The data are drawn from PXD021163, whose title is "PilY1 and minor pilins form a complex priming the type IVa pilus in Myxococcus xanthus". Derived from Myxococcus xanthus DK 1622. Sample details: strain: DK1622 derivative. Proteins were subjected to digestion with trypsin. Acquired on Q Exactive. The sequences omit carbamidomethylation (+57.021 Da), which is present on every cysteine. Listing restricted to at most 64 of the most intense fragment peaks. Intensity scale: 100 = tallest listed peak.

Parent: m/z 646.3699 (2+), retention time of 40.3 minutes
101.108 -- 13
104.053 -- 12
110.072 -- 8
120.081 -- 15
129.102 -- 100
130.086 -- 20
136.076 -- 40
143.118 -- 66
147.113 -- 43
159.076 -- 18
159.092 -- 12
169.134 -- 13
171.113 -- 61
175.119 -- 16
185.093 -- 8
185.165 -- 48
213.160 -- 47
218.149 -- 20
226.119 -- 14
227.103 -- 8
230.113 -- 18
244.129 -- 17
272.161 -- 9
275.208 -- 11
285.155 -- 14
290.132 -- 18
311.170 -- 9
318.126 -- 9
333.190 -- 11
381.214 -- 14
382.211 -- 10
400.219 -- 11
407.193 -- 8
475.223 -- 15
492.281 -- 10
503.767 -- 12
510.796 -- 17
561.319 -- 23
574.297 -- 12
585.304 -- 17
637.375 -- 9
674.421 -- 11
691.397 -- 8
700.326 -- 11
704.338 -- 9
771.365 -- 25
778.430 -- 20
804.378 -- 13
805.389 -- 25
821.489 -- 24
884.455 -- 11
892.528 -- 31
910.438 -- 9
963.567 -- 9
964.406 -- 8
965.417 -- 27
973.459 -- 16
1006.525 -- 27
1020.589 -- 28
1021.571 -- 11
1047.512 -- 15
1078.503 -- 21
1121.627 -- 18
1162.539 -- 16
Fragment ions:
m/z 147.113: y1 +K
m/z 275.208: y2 +K
m/z 674.421: y6
m/z 821.489: y7 +F
m/z 892.528: y8 +A
m/z 963.567: y9 +A
m/z 1020.589: y10 +G
m/z 510.796: y10++
m/z 1121.627: y11 +T
m/z 561.319: y11++
m/z 171.113: b2 +GL
m/z 272.161: b3 +T
m/z 400.219: b5 +GA
m/z 129.102: y1-H2O
m/z 130.086: y1-NH3
m/z 311.170: b4-H2O
m/z 382.211: b5-H2O
m/z 143.118: a2
m/z 230.113: internal TGA
m/z 101.108: imm(K)
m/z 120.081: imm(F)
Rank 1: GLTGAAFNTALKK, 99%
Modifications: none
Elemental formula: C58H98N16O17
Monoisotopic mass: 1290.7296 Da
Intensity explained: 44%
Protein's organism: Myxococcus xanthus